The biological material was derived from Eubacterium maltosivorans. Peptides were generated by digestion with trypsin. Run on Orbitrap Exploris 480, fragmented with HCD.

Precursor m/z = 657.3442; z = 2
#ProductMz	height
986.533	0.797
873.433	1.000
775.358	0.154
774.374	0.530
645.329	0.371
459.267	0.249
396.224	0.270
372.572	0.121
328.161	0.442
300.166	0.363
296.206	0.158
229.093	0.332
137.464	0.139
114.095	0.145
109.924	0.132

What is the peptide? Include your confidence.
GGNVIVEADNGLR [99%]

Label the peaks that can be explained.
229.093 b3, 300.166 a4, 328.161 b4, 459.267 y4, 645.329 y6, 774.374 y7, 873.433 y8, 986.533 y9

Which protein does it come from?
GTPase Obg (obg, A0A4P9C5X7), residues 41 to 53.

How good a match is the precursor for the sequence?
Against the calculated m/z of 657.3440, the error is +0.2 ppm.

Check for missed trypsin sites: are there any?
There are none.